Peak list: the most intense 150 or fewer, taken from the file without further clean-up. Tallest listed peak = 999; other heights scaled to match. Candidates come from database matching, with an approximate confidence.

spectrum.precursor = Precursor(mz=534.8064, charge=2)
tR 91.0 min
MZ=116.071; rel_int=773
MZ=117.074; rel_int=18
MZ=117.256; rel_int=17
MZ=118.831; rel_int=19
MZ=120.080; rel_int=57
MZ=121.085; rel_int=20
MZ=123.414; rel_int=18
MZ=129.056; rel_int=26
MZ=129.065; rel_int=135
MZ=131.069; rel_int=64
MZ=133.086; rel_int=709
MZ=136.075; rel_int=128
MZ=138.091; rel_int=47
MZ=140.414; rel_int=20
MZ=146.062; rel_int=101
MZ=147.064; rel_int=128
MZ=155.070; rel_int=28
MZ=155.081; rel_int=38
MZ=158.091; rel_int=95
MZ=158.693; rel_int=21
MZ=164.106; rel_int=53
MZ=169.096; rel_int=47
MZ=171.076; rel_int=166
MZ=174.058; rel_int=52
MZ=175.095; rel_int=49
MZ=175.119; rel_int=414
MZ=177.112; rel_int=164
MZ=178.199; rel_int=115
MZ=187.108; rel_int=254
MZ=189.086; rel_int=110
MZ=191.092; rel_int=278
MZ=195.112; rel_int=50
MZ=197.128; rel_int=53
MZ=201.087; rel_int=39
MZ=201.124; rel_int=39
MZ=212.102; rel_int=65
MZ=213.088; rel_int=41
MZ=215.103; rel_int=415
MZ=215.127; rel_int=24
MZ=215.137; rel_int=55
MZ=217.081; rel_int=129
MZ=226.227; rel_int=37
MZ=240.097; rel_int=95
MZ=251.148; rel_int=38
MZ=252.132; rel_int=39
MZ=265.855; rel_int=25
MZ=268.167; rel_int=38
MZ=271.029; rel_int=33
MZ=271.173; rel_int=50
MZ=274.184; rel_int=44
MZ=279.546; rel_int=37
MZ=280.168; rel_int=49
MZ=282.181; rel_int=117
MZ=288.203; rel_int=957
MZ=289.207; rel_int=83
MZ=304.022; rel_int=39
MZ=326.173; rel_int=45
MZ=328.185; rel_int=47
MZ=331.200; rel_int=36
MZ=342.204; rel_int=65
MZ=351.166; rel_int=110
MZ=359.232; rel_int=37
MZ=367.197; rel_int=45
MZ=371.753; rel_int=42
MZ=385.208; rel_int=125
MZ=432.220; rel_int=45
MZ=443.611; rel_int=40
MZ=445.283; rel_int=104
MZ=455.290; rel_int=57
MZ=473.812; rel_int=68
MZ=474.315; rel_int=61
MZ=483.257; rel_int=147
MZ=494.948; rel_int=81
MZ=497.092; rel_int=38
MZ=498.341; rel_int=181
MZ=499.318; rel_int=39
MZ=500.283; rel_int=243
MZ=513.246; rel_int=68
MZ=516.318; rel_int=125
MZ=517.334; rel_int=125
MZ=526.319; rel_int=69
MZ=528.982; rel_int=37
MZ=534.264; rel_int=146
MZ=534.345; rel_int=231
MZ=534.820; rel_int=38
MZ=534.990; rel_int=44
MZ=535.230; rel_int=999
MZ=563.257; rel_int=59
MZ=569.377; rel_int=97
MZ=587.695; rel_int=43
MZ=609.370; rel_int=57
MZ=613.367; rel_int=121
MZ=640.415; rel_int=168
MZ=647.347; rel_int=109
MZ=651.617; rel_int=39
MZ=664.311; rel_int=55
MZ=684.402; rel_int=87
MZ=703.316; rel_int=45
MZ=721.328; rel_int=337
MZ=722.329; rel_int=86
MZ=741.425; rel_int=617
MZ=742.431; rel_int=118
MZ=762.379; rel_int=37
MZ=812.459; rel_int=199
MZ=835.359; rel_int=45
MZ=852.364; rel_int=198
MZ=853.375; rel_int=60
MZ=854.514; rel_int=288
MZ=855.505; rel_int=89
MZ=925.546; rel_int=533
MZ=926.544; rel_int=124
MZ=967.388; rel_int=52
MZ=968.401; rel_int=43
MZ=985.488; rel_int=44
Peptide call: (+28.03)-DALGALPDLR
Certainty: strong, 90%
Bonds covered: 8 of 9
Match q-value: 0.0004
From protein: Immunoglobulin superfamily containing leucine-rich repeat protein 2 (Islr2, Q5RKR3)
Measured neutral mass: 1067.598 Da
Peak labels:
116.071: a_1
117.074: a_1 13C
129.065: internal GA
158.091: y_1-17
175.119: y_1
187.108: a_2
213.088: internal PD
215.103: b_2
271.173: y_2-17
282.181: internal ALP
288.203: y_2
289.207: y_2 13C
326.173: internal LPD
328.185: b_3
367.197: b_4-18
385.208: b_4
483.257: y_4-17
500.283: y_4
613.367: y_5
684.402: y_6
741.425: y_7
742.431: y_7 13C
854.514: y_8
925.546: y_9
926.544: y_9 13C

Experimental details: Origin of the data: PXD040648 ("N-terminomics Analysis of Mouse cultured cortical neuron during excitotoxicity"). Source species: Mus musculus. Sample details: strain: C57BL/6; material: primary cortical neurons (embryonic, 7 days in vitro); medium: neurobasal medium with B27; extract: N-terminal peptide enrichment (TAILS); fraction: fraction 1. Proteins were digested with trypsin. Acquired on LTQ Orbitrap with HCD.